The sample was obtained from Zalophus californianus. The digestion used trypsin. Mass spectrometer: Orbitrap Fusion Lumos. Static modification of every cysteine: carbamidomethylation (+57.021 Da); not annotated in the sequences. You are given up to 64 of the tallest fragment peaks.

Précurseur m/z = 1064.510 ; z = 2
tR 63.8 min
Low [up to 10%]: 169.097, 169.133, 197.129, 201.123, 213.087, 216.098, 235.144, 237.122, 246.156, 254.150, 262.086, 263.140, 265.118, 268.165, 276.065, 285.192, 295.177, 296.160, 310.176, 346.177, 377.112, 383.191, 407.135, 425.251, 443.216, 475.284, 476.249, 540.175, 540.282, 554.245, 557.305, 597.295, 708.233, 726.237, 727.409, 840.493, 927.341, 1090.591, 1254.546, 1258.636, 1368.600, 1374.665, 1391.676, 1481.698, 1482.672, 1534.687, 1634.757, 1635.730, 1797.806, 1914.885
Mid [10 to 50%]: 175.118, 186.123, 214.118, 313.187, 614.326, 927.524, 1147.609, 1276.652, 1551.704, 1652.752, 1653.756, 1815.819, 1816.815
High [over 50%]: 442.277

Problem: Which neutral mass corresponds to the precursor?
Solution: Computed: 2127.005 Da. Method: (m/z − 1.00728) × 2.

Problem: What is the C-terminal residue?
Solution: Arginine, i.e. R.

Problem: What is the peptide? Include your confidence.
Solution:
  NVVYTCDEGYSLIGDPVAR | 0.99

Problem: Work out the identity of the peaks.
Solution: 175.118 = y(1) | 246.156 = y(2) | 442.277 = y(4) | 557.305 = y(5) | 614.326 = y(6) | 727.409 = y(7) | 840.493 = y(8) | 927.524 = y(9) | 1090.591 = y(10) | 1147.609 = y(11) | 1276.652 = y(12) | 1391.676 = y(13) | 1551.704 = y(14) | 1652.752 = y(15) | 1815.819 = y(16) | 1914.885 = y(17) | 214.118 = b(2) | 313.187 = b(3) | 476.249 = b(4) | 425.251 = y(4)-NH3 | 540.282 = y(5)-NH3 | 597.295 = y(6)-NH3 | 1258.636 = y(12)-H2O | 1534.687 = y(14)-NH3 | 1634.757 = y(15)-H2O | 1635.730 = y(15)-NH3 | 1797.806 = y(16)-H2O | 295.177 = b(3)-H2O | 296.160 = b(3)-NH3 | 186.123 = a(2) | 285.192 = a(3) | 169.133 = internal-PV-CO | 197.129 = internal-PV | 201.123 = internal-SL | 213.087 = internal-DP | 235.144 = internal-VY-CO | 237.122 = internal-YT-CO | 262.086 = internal-TC | 263.140 = internal-VY | 265.118 = internal-YT | 268.165 = internal-PVA | 276.065 = internal-CD | 377.112 = internal-TCD | 383.191 = internal-IGDP | 540.175 = internal-YTCD | 1653.756 = y(15)+i | 1816.815 = y(16)+i

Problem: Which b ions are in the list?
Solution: b2, b3 and b4.

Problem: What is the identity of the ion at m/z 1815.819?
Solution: m/z 1815.819 is labelled y(16), which refers to the last 16 residues (YTCDEGYSLIGDPVAR), charge 1+.

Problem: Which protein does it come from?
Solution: Complement component C7 (C7, A0A6J2E426), residues 594 to 612.

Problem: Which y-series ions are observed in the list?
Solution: y1, y2, y4, y5, y6, y7, y8, y9, y10, y11, y12, y13, y14, y15, y16 and y17.